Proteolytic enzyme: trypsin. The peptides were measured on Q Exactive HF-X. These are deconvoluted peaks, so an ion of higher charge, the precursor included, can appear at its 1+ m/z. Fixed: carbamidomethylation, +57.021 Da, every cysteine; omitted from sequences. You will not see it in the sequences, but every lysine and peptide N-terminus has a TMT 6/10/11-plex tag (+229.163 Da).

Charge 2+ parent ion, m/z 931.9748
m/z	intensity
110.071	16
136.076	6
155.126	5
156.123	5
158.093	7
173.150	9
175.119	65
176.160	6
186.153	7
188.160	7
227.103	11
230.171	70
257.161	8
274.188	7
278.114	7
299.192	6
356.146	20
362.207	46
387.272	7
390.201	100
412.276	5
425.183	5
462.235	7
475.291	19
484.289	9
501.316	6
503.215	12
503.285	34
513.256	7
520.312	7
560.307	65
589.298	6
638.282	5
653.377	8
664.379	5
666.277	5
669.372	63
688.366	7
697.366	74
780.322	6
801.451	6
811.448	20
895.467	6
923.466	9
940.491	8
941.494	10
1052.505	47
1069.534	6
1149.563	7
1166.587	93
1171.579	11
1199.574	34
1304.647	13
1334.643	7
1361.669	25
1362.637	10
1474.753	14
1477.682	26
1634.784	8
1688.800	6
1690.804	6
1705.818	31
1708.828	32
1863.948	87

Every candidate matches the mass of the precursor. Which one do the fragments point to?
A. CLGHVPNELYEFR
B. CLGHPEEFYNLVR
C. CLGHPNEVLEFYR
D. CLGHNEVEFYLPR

It's B: CLGHPEEFYNLVR. b and y ions matched to peaks: 7 for A, 18 for B, 8 for C and 7 for D.

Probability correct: 0.99
Fragment matches:
y_1 +R	175.12
y_2 +V	274.19
y_3 +L	387.27
y_4 +N	501.32
y_5 +Y	664.38
y_6 +F	811.45
y_7 +E	940.49
y_8 +E	1069.53
y_9 +P	1166.59
b_1 +C	390.20
b_2 +L	503.29
b_3 +G	560.31
b_4 +H	697.37
b_6 +PE	923.47
b_6 2+	462.24
b_7 +E	1052.51
b_8 +F	1199.57
b_9 +Y	1362.64
y_1-NH3	158.09
y_2-NH3	257.16
y_4-NH3	484.29
y_9-NH3	1149.56
a_1	362.21
a_2	475.29
a_4	669.37
a_6	895.47
a_8	1171.58
a_9	1334.64
int PE	227.10
int YN	278.11
int PEE	356.15
int FYN	425.18
int PEEF	503.22
int PEEFY	666.28
int PEEFYN	780.32
immonium H	110.07
immonium Y	136.08
whole tag	230.17
y_7 iso1	941.49